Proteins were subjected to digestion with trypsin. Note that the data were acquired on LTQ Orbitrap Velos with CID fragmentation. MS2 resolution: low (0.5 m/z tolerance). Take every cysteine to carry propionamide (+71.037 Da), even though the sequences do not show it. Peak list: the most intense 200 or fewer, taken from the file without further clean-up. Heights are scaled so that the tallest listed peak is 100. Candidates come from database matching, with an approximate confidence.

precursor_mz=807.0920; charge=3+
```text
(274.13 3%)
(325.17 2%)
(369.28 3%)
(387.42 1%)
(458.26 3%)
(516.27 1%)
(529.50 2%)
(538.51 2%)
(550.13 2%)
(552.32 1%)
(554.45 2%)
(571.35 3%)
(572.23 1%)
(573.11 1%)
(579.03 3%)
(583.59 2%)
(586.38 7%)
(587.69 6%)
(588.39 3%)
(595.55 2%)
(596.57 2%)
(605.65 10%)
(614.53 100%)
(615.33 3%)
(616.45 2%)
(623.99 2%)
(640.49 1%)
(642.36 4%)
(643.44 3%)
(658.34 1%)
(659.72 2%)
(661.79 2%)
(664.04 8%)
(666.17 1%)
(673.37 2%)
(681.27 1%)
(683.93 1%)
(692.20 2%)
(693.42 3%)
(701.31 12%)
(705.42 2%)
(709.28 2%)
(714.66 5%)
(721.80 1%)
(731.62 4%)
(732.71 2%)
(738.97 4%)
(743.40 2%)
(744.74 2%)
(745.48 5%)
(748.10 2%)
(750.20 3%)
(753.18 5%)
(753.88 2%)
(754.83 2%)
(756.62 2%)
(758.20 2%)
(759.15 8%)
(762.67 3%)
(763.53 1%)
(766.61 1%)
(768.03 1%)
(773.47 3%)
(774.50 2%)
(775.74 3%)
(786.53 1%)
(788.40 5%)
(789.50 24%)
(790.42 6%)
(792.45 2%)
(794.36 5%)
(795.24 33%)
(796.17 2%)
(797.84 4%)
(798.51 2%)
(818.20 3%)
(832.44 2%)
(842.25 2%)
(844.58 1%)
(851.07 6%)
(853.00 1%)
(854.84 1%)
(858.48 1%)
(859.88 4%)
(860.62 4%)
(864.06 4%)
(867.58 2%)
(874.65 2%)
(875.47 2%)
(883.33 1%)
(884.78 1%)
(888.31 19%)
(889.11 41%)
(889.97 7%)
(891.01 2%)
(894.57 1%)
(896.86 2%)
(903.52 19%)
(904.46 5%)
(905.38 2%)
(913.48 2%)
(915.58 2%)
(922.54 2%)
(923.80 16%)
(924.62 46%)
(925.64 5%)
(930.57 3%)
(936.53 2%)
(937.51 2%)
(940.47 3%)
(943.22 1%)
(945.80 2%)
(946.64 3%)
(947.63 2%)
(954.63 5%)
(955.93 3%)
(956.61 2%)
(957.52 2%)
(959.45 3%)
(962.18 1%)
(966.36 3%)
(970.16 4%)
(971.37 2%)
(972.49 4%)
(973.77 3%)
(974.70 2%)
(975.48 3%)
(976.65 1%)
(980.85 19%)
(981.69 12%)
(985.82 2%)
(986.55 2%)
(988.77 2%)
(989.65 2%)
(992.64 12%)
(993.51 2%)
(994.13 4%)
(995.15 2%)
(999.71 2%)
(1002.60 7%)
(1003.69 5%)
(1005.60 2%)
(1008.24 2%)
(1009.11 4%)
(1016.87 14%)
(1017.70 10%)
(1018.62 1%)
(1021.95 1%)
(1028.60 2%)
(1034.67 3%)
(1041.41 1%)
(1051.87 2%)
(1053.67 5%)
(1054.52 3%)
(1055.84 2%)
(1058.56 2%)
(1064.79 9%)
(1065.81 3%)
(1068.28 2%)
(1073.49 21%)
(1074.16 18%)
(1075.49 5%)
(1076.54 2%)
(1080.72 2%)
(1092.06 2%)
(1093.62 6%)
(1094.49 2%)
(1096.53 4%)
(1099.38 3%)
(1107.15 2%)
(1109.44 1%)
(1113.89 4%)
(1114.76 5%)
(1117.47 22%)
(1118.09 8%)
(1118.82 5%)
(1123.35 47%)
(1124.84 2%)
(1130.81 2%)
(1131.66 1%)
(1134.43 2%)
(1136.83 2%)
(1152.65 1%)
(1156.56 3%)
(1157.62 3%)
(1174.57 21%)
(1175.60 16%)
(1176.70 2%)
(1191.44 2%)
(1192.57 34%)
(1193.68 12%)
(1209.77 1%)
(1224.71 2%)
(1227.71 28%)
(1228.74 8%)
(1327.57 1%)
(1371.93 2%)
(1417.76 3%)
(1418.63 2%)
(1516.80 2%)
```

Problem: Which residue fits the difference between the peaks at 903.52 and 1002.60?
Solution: Gap of 99.08 observed, consistent with residue mass 99.07 for valine (V).

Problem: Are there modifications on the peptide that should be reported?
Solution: Nope.

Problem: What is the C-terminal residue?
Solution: Arginine [R].

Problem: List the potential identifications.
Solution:
1. VANTGSYLWTVPQVTTDQALVR (very strong)

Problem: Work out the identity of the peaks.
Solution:
614.53 y11^2
1123.35 b21^2
1192.57 b11
1227.71 y11
789.50 b8-NH3
1073.49 b20^2
1174.57 b11-H2O
903.52 y8
1175.60 b11-H2O isotope
701.31 y6
992.64 b9
1193.68 b11 isotope
605.65 y11-H2O^2
1064.79 b20-H2O^2
1228.74 y11 isotope
664.04 y12^2
586.38 y5
1002.60 y9
1093.62 b10
790.42 b8-NH3 isotope
904.46 y8 isotope
1003.69 y9 isotope
864.06 y15^2
458.26 y4
274.13 y2
693.42 b7
1417.76 b13
993.51 b9 isotope
1094.49 b10 isotope
1418.63 b13 isotope

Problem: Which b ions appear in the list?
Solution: b7, b9, b10, b11, b13, b20 and b21.

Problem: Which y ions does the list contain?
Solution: y2, y4, y5, y6, y8, y9, y11, y12 and y15.

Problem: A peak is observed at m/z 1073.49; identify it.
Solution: m/z 1073.49: b20^2, the first 20 residues (VANTGSYLWTVPQVTTDQAL), charge 2+.